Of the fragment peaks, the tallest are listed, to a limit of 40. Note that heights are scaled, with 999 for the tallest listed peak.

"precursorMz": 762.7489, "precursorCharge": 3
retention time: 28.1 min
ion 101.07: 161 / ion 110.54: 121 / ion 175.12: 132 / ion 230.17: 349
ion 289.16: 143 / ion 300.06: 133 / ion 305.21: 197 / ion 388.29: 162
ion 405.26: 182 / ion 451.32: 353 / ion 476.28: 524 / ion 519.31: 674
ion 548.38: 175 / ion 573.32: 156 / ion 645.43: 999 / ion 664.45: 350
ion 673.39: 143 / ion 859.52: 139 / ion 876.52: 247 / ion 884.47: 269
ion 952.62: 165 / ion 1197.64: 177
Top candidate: [TMTpro]-VDPGETSVGTYPDK[TMTpro]GR [very likely]
PTMs: a TMTpro tag on the N-terminus and a TMTpro tag on K14; Theoretical neutral mass: 2285.2149 Da; Intensity explained: 37%; Backbone bonds with an ion: 6 of 15; Species: Mus musculus
Fragment annotation: 175.12 [y1]; 664.45 [y3]; 876.52 [y5]; 1197.64 [y8]; 884.47 [y14^2]; 519.31 [b2]; 673.39 [b4]; 305.21 [cleaved tag]

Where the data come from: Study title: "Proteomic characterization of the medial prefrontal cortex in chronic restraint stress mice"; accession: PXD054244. Origin (species): Mus musculus. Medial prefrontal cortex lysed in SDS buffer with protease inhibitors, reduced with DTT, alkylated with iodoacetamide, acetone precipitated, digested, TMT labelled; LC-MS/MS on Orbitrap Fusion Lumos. Peptides were generated by digestion with trypsin. Acquired on Orbitrap Fusion Lumos.